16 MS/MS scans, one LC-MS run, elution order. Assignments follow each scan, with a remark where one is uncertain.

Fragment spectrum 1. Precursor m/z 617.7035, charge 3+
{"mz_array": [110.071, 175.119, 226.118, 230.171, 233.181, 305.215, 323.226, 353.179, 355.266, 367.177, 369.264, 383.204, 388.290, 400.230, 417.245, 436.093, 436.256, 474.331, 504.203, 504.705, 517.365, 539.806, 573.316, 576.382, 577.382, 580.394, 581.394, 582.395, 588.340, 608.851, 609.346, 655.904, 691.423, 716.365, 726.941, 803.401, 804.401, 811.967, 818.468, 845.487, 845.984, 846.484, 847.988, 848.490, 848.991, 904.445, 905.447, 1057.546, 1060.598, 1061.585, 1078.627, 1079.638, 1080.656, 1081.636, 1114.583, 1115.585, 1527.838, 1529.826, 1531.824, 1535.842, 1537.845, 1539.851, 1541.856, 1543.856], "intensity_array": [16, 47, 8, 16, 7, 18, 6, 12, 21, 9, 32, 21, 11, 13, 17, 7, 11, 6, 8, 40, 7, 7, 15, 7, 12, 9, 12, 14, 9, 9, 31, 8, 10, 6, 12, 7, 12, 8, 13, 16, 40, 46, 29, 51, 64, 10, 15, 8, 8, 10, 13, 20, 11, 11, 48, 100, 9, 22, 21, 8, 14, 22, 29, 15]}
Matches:
1. (tmtpro)-K(tmtpro)PLTSSSAAPQR: firm
Bond coverage: 6 of 11
Species: Homo sapiens
Order taken from the database: P2-L3, S6-A9, P10-Q11
Fragment assignments:
ion	m/z
y1 +R	175.119
y3 +PQ	400.230
y7	716.365
y8 +S	803.401
y9 +T	904.445
y11 +PL	1114.583
b1 2+ +(tmtpro)-K(tmtpro)	369.264
b3 2+ +PL	474.331
y3-NH3	383.204
intact tag	305.215

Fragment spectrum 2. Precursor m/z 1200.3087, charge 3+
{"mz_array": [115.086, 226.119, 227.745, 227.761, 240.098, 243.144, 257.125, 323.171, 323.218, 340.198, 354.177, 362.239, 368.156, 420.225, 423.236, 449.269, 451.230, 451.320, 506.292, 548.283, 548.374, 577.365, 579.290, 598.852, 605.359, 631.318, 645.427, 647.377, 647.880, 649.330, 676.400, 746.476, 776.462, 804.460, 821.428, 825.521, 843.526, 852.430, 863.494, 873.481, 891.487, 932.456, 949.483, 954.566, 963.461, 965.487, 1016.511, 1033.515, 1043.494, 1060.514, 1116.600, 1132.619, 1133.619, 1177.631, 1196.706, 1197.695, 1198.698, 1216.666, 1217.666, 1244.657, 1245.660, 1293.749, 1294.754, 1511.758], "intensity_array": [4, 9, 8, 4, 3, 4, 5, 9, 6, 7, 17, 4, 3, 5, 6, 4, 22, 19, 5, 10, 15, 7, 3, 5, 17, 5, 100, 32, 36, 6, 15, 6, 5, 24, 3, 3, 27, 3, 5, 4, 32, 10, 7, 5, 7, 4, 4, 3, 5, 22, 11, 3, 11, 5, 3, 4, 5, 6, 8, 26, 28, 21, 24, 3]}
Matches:
1. (tmtpro)-GSGVAQSPQQPPPQQQQQQPPQQPTPPK(tmtpro) selected as M+2: speculative
2. (tmtpro)-GSGVAQSPQQPPPQQQQQQ(deam)PPQQPTPPK(tmtpro) selected as M+1: speculative
3. (tmtpro)-GSGVAQSPQQPPPQQQQ(deam)QQPPQQPTPPK(tmtpro) selected as M+1: speculative
4. (tmtpro)-GSGVAQSPQQPPPQQQ(deam)QQQPPQQPTPPK(tmtpro) selected as M+1: speculative
Deamidation and a 13C precursor both add about 1 Da.
Fragment assignments (top candidate):
ion	m/z
y1 +K(tmtpro)	451.320
y2 +P	548.374
y3 +P	645.427
y3 2+	323.218
y4 +T	746.476
y5 +P	843.526
y8 +PQQ	1196.706
y8 2+	598.852
y9 +P	1293.749
y9 2+	647.377
b1 +(tmtpro)-G	362.239
b2 +S	449.269
b3 +G	506.292
b4 +V	605.359
b5 +A	676.400
b6 +Q	804.460
b7 +S	891.487
b9 +PQ	1116.600
b10 +Q	1244.657
y5-H2O	825.521
y6-NH3	954.566
b7-H2O	873.481
a4	577.365
a6	776.462
a7	863.494
a10	1216.666
internal PQ	226.119
internal QQ	257.125
internal QPP	323.171
internal PQQ	354.177
internal QPPP	420.225
internal PQQP	451.230
internal PQQPP	548.283
internal PPQQQ	579.290
internal PPQQPT	649.330
y9 2+ isotope	647.880
a10 isotope	1217.666
b10 isotope	1245.660
y9 isotope	1294.754

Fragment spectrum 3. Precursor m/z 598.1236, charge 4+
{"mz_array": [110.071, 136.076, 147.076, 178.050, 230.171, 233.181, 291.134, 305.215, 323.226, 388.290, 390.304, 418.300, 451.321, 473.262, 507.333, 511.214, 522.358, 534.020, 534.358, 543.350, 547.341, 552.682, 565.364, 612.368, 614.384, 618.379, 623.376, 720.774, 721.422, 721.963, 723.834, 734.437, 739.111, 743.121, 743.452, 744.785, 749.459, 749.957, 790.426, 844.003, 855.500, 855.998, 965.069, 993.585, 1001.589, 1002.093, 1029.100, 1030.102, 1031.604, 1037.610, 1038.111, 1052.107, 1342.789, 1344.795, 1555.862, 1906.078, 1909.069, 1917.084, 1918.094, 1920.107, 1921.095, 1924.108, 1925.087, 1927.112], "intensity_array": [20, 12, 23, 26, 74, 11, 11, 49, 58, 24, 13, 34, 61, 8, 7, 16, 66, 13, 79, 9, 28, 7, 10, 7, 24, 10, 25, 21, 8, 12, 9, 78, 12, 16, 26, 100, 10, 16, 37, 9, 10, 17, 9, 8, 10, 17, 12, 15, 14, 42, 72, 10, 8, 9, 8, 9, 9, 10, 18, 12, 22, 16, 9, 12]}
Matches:
1. (tmtpro)-LEAGDK(tmtpro)K(tmtpro)PDAK(tmtpro) selected as M+1: firm
Bond coverage: 7 of 10
Species: Homo sapiens
Order taken from the database: G4-D5, P8-D9
Fragment assignments:
ion	m/z
y1 +K(tmtpro)	451.321
y2 +A	522.358
y4 +PD	734.437
b1 +(tmtpro)-L	418.300
b2 +E	547.341
b3 +A	618.379
b5 +GD	790.426
a1	390.304
intact tag	305.215

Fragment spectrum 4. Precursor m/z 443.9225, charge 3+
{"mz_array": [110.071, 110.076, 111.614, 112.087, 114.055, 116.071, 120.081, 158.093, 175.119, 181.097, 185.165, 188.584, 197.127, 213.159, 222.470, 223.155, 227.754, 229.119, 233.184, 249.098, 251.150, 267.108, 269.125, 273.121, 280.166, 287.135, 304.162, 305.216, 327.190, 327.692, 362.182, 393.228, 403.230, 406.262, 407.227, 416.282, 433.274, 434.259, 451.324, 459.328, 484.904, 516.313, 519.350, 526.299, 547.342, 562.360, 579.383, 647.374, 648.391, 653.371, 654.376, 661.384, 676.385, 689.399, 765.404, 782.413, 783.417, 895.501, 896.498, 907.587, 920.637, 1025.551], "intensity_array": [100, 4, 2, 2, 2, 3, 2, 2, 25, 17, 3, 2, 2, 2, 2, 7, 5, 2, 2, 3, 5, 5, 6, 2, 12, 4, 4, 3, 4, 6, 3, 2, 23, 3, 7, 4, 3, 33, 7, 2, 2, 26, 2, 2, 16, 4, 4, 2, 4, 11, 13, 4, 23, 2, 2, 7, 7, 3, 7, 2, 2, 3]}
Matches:
1. (tmtpro)-EIEHLVER selected as M+1: firm
Bond coverage: 7 of 7
Species: Homo sapiens
Order taken from the database: none
Fragment assignments:
ion	m/z
y1 +R	175.119
y2 +E	304.162
y3 +V	403.230
y4 +L	516.313
y5 +H	653.371
y5 2+	327.190
y6 +E	782.413
y7 +I	895.501
b1 +(tmtpro)-E	434.259
b2 +I	547.342
b3 +E	676.385
b4 2+ +H	407.227
y1-NH3	158.093
y2-NH3	287.135
a1	406.262
a2	519.350
a3	648.391
internal LV-CO	185.165
internal LV	213.159
internal HL-CO	223.155
internal VE	229.119
internal EH-H2O	249.098
internal HL	251.150
internal EH	267.108
imm H	110.071
imm R-NH3	112.087
intact tag	305.216
y5 2+ isotope	327.692
y5 isotope	654.376
y6 isotope	783.417
y7 isotope	896.498

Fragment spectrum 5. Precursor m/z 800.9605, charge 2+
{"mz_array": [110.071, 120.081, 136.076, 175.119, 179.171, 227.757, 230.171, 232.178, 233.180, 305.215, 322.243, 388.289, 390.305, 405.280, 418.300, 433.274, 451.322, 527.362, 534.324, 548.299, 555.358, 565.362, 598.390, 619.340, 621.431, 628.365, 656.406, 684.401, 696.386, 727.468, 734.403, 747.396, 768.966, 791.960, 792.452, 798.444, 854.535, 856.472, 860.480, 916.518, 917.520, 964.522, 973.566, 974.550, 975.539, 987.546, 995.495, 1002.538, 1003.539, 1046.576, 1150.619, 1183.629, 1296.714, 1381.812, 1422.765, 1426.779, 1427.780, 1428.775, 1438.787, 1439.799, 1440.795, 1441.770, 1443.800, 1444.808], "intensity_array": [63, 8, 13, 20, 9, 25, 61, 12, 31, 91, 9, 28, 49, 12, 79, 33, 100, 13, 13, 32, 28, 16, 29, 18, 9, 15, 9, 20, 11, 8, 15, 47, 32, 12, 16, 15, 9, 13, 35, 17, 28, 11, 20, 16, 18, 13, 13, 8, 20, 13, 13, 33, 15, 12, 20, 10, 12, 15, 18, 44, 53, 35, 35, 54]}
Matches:
1. (tmtpro)-IHENGFFK(tmtpro) selected as M+1: firm
Bond coverage: 6 of 7
Order taken from the database: G5-F6
Fragment assignments:
ion	m/z
y1 +K(tmtpro)	451.322
y2 +F	598.390
y5 +NGF	916.518
b1 +(tmtpro)-I	418.300
b2 +H	555.358
b3 +E	684.401
b4 +N	798.444
b6 +GF	1002.538
a1	390.305
a2	527.362
a3	656.406
imm H	110.071
imm F	120.081
intact tag	305.215
y5 isotope	917.520
b6 isotope	1003.539

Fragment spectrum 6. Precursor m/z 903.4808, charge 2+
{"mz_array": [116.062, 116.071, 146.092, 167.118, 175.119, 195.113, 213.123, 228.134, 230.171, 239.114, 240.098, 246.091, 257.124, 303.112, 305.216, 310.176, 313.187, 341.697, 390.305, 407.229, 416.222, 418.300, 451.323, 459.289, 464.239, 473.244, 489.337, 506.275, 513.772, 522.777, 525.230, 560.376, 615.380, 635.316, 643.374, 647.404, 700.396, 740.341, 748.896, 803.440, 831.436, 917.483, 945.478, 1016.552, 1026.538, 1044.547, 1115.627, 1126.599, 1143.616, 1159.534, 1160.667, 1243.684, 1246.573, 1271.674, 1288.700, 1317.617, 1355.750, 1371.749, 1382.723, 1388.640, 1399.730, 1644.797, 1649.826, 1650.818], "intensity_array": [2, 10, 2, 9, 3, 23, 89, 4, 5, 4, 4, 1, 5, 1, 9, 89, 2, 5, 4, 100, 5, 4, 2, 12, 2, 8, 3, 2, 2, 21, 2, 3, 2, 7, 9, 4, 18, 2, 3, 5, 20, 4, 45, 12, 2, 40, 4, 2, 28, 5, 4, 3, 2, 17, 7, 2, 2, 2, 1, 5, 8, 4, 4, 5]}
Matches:
1. (tmtpro)-IAASPPNTDELMSR: fair
Fragment assignments:
ion	m/z
y1 +R	175.119
y4 +LMS	506.275
y5 +E	635.316
y10	1159.534
y11 +S	1246.573
y12 +A	1317.617
y13 +A	1388.640
b1 +(tmtpro)-I	418.300
b2 +A	489.337
b3 +A	560.376
b4 +S	647.404
a1	390.305
intact tag	305.216

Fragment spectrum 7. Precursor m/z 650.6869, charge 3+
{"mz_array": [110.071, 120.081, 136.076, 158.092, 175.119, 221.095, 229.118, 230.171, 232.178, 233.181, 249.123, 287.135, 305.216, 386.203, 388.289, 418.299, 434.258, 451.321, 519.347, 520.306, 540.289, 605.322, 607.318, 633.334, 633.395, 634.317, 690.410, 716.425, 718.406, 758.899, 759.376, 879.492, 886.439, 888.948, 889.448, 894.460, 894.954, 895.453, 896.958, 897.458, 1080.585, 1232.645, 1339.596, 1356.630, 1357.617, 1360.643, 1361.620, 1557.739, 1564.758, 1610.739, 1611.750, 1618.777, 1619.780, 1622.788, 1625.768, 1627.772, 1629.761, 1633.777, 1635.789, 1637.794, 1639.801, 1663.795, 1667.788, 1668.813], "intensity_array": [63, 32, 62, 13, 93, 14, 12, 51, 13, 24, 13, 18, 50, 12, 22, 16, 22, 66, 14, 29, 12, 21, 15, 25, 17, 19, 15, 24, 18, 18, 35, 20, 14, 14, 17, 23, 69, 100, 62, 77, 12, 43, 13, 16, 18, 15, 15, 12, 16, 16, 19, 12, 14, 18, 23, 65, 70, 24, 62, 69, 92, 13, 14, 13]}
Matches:
1. (tmtpro)-ENGLPLEYQEK(tmtpro) with a sodium ion in place of a proton (+21.982 Da); the site is not settled: speculative
Fragment assignments:
ion	m/z
y1 +K(tmtpro)	451.321
y7	1232.645
y10 2+ +NGL	758.899
b1 +(tmtpro)-E	434.258
b3 +NG	605.322
b4 +L	718.406
y3-H2O	690.410
a2	520.306
imm Y	136.076
intact tag	305.216

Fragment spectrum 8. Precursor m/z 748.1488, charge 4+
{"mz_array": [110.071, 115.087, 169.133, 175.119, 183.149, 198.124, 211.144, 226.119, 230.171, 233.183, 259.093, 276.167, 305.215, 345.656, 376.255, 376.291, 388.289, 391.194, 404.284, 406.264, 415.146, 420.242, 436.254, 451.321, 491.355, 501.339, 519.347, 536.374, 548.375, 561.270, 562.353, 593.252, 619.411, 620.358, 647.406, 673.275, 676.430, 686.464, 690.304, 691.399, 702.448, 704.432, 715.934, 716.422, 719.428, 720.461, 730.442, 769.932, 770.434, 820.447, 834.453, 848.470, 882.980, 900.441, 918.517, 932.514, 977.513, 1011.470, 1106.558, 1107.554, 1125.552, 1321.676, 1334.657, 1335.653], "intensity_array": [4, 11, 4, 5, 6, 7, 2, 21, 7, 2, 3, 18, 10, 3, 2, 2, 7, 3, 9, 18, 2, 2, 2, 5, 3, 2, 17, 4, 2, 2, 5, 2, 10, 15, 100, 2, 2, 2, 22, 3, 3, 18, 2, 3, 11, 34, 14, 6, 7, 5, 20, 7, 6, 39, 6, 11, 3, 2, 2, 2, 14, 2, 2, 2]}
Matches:
1. (tmtpro)-VSEVEEEK(tmtpro)EPVPQPLPSDDTR selected as M+1: firm
Bond coverage: 16 of 20
Species: Homo sapiens
Order taken from the database: S2-E3, P12-Q13, P14-L15, S17-D18
Fragment assignments:
ion	m/z
y1 +R	175.119
y2 +T	276.167
y3 +D	391.194
y5 +SD	593.252
y6 +P	690.304
y6 2+	345.656
y8 +PL	900.441
y10 +PQ	1125.552
y12 +PV	1321.676
b1 +(tmtpro)-V	404.284
b3 +SE	620.358
b4 +V	719.428
b5 +E	848.470
b6 +E	977.513
b7 +E	1106.558
b8 2+ +K(tmtpro)	769.932
b9 2+ +E	834.453
b10 2+ +P	882.980
b11 2+ +V	932.514
y6-NH3	673.275
y9-NH3	1011.470
y10-H2O	1107.554
a1	376.291
internal PSDD	415.146
internal PQPL	436.254
internal EEK(tmtpro)	691.399
intact tag	305.215
b8 2+ isotope	770.434

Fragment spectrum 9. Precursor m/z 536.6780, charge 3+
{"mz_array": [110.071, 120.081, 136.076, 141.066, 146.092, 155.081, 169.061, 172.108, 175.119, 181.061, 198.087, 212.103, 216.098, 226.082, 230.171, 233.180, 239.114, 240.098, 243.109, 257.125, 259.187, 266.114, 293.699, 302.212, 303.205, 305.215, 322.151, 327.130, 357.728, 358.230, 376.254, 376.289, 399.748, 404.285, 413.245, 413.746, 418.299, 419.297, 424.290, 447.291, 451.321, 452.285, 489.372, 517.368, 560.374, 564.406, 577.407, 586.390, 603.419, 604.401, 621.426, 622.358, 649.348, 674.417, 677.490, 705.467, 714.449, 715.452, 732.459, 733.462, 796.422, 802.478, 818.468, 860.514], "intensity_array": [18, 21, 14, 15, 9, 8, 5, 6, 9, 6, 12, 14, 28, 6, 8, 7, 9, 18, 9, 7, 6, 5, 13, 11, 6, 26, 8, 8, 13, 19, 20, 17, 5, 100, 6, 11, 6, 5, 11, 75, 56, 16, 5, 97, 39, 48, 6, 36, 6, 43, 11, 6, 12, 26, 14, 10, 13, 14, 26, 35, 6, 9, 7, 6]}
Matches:
1. (tmtpro)-AALNQQILK(tmtpro) selected as M+1: firm
Bond coverage: 8 of 8
Species: Homo sapiens
Order taken from the database: none
Fragment assignments:
ion	m/z
y1 +K(tmtpro)	451.321
y2 +L	564.406
y3 +I	677.490
b1 +(tmtpro)-A	376.254
b2 +A	447.291
b3 +L	560.374
b4 +N	674.417
b5 +Q	802.478
a2	419.297
intact tag	305.215

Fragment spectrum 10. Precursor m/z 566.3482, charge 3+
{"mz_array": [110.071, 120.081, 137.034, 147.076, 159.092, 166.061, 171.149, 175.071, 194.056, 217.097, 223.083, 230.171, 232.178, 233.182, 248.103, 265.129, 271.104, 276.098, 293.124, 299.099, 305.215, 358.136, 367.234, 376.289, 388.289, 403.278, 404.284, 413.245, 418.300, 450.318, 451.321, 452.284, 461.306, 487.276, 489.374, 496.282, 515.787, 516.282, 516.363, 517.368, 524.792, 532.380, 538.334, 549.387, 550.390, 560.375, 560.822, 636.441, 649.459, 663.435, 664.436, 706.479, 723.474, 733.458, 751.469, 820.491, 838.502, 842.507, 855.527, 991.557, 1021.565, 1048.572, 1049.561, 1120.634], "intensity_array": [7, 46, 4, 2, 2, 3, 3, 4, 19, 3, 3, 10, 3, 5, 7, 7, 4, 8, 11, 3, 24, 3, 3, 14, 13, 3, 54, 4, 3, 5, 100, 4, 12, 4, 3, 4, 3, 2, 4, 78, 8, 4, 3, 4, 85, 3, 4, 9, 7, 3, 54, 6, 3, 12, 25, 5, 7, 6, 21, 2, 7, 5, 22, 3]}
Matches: not identified

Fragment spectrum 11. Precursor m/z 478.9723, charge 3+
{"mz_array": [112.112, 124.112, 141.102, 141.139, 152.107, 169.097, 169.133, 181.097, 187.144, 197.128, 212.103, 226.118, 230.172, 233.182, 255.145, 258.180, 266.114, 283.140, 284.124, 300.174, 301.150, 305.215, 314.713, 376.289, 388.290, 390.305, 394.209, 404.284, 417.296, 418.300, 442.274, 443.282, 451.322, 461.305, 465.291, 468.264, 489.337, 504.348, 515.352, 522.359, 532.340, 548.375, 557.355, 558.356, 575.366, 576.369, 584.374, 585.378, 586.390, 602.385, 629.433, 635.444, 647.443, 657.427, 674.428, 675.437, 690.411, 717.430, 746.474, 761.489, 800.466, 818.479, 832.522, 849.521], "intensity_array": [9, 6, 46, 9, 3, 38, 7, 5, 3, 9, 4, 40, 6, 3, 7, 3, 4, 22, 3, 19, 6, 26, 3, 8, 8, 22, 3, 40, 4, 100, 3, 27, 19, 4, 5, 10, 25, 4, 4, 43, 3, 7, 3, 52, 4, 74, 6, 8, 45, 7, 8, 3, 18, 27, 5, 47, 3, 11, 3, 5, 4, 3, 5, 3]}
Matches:
1. (tmtpro)-IPAMT(-h2o)IAK(tmtpro): good
Bond coverage: 7 of 7
Species: Homo sapiens
Order taken from the database: none
Fragment assignments:
ion	m/z
y1 +K(tmtpro)	451.322
y2 +A	522.359
y3 +I	635.444
y5 +MT(-h2o)	849.521
b1 +(tmtpro)-I	418.300
b2 +P	515.352
b3 +A	586.390
b4 +M	717.430
b5 +T(-h2o)	800.466
y2-H2O	504.348
a1	390.305
intact tag	305.215

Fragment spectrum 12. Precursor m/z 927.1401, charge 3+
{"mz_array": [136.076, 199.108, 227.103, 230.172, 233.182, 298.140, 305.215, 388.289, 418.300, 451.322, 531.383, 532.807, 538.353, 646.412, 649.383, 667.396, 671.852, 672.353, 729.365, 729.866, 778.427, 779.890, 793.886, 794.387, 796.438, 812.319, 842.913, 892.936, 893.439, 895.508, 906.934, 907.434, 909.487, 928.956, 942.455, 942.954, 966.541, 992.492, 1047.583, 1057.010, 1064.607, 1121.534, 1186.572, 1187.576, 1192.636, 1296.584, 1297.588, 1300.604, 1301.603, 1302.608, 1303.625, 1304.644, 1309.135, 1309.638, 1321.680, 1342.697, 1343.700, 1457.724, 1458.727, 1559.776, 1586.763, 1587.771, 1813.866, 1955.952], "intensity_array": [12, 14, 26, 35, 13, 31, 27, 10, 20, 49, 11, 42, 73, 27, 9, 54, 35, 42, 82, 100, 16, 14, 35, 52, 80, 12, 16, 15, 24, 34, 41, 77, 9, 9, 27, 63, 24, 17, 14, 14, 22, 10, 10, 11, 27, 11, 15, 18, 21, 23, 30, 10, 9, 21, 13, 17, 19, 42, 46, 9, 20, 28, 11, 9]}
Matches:
1. (tmtpro)-LLDRFDYDDEPEAVEESK(tmtpro) selected as M+1: firm
Bond coverage: 13 of 17
Species: Homo sapiens
Order taken from the database: R4-D6, Y7-D8, P11-E12
Fragment assignments:
ion	m/z
y1 +K(tmtpro)	451.322
y2 +S	538.353
y3 +E	667.396
y4 +E	796.438
y5 +V	895.508
y6 +A	966.541
y8 +PE	1192.636
y9 +E	1321.680
b1 +(tmtpro)-L	418.300
b2 +L	531.383
b3 +D	646.412
b6 +RFD	1064.607
b6 2+	532.807
b8 +YD	1342.697
b8 2+	671.852
b9 +D	1457.724
b9 2+	729.365
b10 +E	1586.763
b10 2+	793.886
b12 2+ +PE	906.934
b13 2+ +A	942.455
y3-H2O	649.383
y4-H2O	778.427
y9-NH3	1304.644
b6-NH3	1047.583
internal EP-CO	199.108
internal EP	227.103
internal PEA	298.140
imm Y	136.076
intact tag	305.215
b8 2+ isotope	672.353
b9 2+ isotope	729.866
b10 2+ isotope	794.387
b12 2+ isotope	907.434
b13 2+ isotope	942.954
b8 isotope	1343.700
b9 isotope	1458.727
b10 isotope	1587.771

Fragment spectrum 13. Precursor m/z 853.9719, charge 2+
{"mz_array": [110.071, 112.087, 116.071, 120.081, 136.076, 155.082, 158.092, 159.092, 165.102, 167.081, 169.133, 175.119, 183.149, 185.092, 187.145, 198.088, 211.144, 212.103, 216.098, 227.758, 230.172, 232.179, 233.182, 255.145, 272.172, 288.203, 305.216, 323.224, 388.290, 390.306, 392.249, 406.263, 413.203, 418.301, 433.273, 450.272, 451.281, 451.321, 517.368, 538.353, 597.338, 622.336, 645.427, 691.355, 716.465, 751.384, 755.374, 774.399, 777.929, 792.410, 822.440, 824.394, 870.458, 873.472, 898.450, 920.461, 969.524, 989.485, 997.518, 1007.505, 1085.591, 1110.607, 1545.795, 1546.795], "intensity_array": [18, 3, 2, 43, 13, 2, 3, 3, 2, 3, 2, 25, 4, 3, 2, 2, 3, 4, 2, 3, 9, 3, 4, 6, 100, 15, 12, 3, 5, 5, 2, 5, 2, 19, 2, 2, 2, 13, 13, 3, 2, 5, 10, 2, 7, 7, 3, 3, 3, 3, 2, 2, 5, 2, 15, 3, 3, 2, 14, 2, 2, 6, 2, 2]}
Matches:
1. (tmtpro)-TTDEFVIPLDPR: firm
Bond coverage: 8 of 11
Species: Homo sapiens
Order taken from the database: T2-D3, P8-D10
Fragment assignments:
ion	m/z
y1 +R	175.119
y2 +P	272.172
y5 +PLD	597.338
y9	1085.591
b1 +(tmtpro)-T	406.263
b3 +TD	622.336
b4 +E	751.384
b5 +F	898.450
b6 +V	997.518
b7 +I	1110.607
y1-NH3	158.092
y2-NH3	255.145
a5	870.458
a6	969.524
internal IP-CO	183.149
internal IP	211.144
imm R-NH3	112.087
imm F	120.081
intact tag	305.216

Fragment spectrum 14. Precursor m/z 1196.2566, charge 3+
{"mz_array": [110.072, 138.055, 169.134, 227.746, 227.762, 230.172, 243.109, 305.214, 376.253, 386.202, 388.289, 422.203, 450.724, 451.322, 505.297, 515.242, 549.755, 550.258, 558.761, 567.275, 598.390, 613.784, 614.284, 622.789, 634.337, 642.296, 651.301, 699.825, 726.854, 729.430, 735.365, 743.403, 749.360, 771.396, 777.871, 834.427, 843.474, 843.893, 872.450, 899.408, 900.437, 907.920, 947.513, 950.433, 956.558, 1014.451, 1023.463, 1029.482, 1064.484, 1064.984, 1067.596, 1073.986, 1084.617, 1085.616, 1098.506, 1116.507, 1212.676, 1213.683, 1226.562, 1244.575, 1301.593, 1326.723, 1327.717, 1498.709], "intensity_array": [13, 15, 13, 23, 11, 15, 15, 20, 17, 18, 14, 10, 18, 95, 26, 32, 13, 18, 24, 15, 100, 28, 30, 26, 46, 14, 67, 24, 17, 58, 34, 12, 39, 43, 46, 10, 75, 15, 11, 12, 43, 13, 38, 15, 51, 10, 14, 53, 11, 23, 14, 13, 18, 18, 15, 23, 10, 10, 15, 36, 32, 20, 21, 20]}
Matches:
1. (tmtpro)-AEEHEESQGPVGMETETINQQLNMFK(tmtpro) selected as M+2: good
2. (tmtpro)-AEEHEESQGPVGMETETIN(deam)QQLNMFK(tmtpro) selected as M+1: speculative
Deamidation and a 13C precursor both add about 1 Da.
Bond coverage: 21 of 25
Species: Homo sapiens
Order taken from the database: M13-E14, T15-I18
Fragment assignments (top candidate):
ion	m/z
y1 +K(tmtpro)	451.322
y2 +F	598.390
y3 +M	729.430
y4 +N	843.474
y5 +L	956.558
y6 +Q	1084.617
y7 +Q	1212.676
y8 +N	1326.723
b1 +(tmtpro)-A	376.253
b2 +E	505.297
b3 +E	634.337
b4 +H	771.396
b4 2+	386.202
b5 +E	900.437
b5 2+	450.724
b6 +E	1029.482
b6 2+	515.242
b7 +S	1116.507
b7 2+	558.761
b8 +Q	1244.575
b8 2+	622.789
b9 +G	1301.593
b9 2+	651.301
b10 2+ +P	699.825
b11 2+ +V	749.360
b12 2+ +G	777.871
b14 2+ +ME	907.920
y6-NH3	1067.596
b7-H2O	1098.506
b7-H2O 2+	549.755
b8-H2O	1226.562
b8-H2O 2+	613.784
b9-H2O 2+	642.296
b14-NH3 2+	899.408
b16-NH3 2+	1014.451
b17-H2O 2+	1064.484
a4	743.403
a5	872.450
internal NQ	243.109
imm H	110.072
intact tag	305.214
b7-H2O 2+ isotope	550.258
b8-H2O 2+ isotope	614.284
b17-H2O 2+ isotope	1064.984
y6 isotope	1085.616
y7 isotope	1213.683
y8 isotope	1327.717

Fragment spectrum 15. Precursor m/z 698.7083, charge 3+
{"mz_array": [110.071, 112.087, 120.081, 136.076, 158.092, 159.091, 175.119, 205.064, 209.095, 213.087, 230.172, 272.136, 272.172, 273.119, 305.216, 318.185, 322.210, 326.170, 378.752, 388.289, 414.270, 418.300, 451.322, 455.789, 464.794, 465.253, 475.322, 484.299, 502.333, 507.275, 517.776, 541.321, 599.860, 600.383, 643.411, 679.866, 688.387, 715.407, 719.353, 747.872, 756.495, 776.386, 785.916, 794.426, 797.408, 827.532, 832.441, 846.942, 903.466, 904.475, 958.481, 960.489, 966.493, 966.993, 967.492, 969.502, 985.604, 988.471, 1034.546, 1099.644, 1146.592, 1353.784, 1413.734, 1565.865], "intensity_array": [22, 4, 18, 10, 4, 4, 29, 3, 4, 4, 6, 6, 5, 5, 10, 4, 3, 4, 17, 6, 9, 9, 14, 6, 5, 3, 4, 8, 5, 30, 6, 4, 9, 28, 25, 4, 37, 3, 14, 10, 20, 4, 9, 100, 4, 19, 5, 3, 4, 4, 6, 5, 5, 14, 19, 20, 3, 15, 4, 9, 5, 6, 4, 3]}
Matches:
1. (tmtpro)-SDPDLVAQNIDVVLNR with a sodium ion in place of a proton (+21.982 Da); the site is not settled: tentative
Fragment assignments:
ion	m/z
y1 +R	175.119
y5	600.383
y12 2+	688.387
y14 2+ +PD	794.426
b2 +(tmtpro)-SD	507.275
b4 +PD	719.353
b5 +L	832.441
y1-NH3	158.092
y2-NH3	272.136
y10-NH3	1146.592
y14-NH3 2+	785.916
internal PDL	326.170
imm R-NH3	112.087
intact tag	305.216

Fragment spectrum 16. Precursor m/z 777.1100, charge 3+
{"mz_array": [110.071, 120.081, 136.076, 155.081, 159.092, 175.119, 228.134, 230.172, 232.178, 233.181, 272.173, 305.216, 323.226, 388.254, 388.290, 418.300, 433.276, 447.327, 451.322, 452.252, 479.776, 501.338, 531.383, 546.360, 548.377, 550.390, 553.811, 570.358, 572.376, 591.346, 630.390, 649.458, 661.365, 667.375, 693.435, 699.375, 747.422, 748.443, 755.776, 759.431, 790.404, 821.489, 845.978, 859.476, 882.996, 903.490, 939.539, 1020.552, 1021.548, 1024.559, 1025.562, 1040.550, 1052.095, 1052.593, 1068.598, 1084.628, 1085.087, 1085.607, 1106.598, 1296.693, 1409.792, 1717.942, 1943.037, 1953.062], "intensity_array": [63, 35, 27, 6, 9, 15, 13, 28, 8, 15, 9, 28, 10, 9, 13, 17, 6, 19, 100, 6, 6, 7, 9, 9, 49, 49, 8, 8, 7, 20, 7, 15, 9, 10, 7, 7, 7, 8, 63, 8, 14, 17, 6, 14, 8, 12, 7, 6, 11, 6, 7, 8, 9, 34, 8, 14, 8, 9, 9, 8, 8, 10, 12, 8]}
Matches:
1. (tmtpro)-M(ox)IAGQVLDINLAAEPK(tmtpro), carrying a sodium ion in place of a proton (+21.982 Da) at an undetermined site: good
Species: Homo sapiens
Fragment assignments:
ion	m/z
y1 +K(tmtpro)	451.322
y2 +P	548.377
y7	1068.598
y8 2+ +I	591.346
y10 +LD	1409.792
y14 2+	882.996
y15 2+ +I	939.539
b1 +(tmtpro)-M(ox)	452.252
b2-CH4SO	501.338
b3-CH4SO	572.376
b6-NH3	903.490
b8-CH4SO	1084.628
b14-CH4SO	1717.942
p-CH4SO 3+	755.776
intact tag	305.216

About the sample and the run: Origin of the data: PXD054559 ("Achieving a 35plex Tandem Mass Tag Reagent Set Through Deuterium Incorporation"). Taxonomy: Homo sapiens. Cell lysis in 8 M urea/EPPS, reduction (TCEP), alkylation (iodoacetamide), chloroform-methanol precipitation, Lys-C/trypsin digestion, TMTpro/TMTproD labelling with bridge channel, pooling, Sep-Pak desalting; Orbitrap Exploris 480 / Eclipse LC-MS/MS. Sample conditions: material: cells. Protein cleavage by trypsin. The fragments were produced by HCD.